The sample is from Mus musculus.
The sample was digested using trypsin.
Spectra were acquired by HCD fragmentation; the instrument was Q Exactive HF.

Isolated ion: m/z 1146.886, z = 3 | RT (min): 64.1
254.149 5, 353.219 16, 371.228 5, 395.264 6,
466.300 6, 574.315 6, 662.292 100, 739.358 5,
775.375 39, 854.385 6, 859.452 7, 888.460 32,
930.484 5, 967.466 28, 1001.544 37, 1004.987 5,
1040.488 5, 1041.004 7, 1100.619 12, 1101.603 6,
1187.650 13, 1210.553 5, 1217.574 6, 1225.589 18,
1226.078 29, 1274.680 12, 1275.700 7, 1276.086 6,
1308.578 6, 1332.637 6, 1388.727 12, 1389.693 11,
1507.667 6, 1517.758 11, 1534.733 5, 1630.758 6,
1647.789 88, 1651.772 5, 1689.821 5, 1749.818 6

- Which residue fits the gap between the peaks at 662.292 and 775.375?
  Observed difference: 113.083. Matching residue: leucine or isoleucine (L/I). Residue mass: 113.084.

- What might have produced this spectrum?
  #1 AMKDGVHDIPEDAQLETAENSSVIIIPEC[+57.0215]TR (99%)

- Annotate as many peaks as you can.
  662.292 y5
739.358 b7
775.375 y6
854.385 b8
888.460 y7
967.466 b9
1001.544 y8
1100.619 y9
1187.650 y10
1210.553 b23-H2O++
1274.680 y11
1276.086 b24++
1308.578 b12
1332.637 b25++
1388.727 y12
1507.667 b14
1517.758 y13
1689.821 y15
1749.818 b16